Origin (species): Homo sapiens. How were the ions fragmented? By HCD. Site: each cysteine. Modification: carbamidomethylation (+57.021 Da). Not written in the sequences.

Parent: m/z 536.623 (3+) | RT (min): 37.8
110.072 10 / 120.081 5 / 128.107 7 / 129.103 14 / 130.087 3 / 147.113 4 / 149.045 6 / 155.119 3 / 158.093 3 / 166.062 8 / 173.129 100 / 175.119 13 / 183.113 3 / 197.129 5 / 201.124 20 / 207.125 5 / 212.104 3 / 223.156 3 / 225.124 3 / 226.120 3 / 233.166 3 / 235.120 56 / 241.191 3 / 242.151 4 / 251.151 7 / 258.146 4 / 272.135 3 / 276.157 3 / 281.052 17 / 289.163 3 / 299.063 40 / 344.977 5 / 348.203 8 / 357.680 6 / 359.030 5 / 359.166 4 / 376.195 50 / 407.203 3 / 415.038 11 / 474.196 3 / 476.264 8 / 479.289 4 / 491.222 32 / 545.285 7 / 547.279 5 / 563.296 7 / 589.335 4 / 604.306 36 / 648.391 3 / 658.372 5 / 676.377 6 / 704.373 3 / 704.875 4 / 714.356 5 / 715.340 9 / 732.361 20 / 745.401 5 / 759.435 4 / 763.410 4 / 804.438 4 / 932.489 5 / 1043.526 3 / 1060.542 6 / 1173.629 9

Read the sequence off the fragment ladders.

With a charge of 3+, the precursor at m/z 536.623 amounts to 1606.847 Da as a neutral molecule.

The y ions, taken from the C-terminus, build up from water plus a proton (19.018):
y1 175.119: +156.101 = R
y2 289.163: +114.044 = N
y3 376.195: +87.032 = S
y4 491.222: +115.027 = D
y5 604.306: +113.084 = L/I
y6 732.361: +128.055 = Q
y8 932.489: +200.128 = a gap that fits L/I + S, or T + V (order open)
y9 1060.542: +128.053 = Q
y10 1173.629: +113.087 = L/I
From the end of the y ladder to the whole peptide (MH+): 434.23 = a gap that this step does not resolve

Series: b; read from: N-terminus; start: a proton (1.007):
b2 201.124: +200.117 = a gap that fits L/I + S, or T + V (order open)
b ion 676.377: +475.253 = a gap that this step does not resolve
b ion 763.410: +87.033 = S

Across the two ladders, b 201.124 to the complement of y 1173.629: 234.11 = a gap that fits A + Y, or F + S, or H + P (order open)
Across the two ladders, b 763.410 to the complement of y 732.361: 113.09 = L/I

The steps fix [gap 200.117][gap 234.11]LQSLQLDSNR, where a mass stands for residues that they leave open. Leu and Ile weigh the same, so both are written L.

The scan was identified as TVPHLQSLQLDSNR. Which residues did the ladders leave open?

Gap 200.117 -> TV (200.116)
Gap 234.11 -> PH (234.112)
Total: 1606.843 Da calculated, 1606.847 Da from the precursor.

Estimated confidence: high, 99%
Annotation: a2+ 173.129, int(PH) 235.120, y3+ 376.195, y5+ 604.306, y4+ 491.222, b2+ 201.124, y6+ 732.361, y1+ 175.119, H immonium 110.072, y10+ 1173.629, y6-NH3+ 715.340, int(PHL) 348.203, int(PHLQ) 476.264, int(PHLQS) 563.296, int(HL) 251.151, y6-H2O++ 357.680, y9+ 1060.542, b6+ 676.377, b7-H2O+ 745.401, int(VP) 197.129, b6-H2O+ 658.372, y6-H2O+ 714.356, y8+ 932.489, int(PH-CO) 207.125, y3-NH3+ 359.166, int(LQ) 242.151, b7+ 763.410, y12++ isotope 704.875, y12++ 704.373, b2-H2O+ 183.113, int(HL-CO) 223.156, y4-NH3+ 474.196, y1-NH3+ 158.093, y2+ 289.163, y2-NH3+ 272.135